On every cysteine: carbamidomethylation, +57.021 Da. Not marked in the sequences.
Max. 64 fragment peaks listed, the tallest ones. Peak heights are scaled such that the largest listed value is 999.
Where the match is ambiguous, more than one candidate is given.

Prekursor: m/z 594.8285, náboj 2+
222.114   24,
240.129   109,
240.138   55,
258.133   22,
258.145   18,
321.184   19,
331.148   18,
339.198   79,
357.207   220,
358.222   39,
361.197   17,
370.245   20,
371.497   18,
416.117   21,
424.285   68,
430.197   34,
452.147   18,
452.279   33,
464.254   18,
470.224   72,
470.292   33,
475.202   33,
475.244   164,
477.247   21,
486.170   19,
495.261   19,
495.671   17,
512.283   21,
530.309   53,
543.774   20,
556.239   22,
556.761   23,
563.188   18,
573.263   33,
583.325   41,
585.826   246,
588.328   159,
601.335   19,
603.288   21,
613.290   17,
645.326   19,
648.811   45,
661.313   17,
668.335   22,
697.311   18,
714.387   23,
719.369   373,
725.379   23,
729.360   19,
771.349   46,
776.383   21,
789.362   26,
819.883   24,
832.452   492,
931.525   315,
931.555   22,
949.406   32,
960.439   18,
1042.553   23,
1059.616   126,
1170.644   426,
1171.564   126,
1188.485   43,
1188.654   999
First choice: EKVIMIEAGAK
Reliability: secure
Mass error: -13.4 ppm; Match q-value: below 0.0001
Ion assignments:
240.138 b2-H2O
258.145 b2
339.198 b3-H2O
357.207 b3
452.279 b4-H2O
470.292 b4
475.244 y5
477.247 b9-H2O++
530.309 y10++
583.325 b5-H2O
585.826 parent-H2O++
588.328 y6
601.335 b5
719.369 y7
832.452 y8
931.525 y9
1042.553 b10
1059.616 y10
1188.654 parent

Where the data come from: The digesting enzyme was trypsin.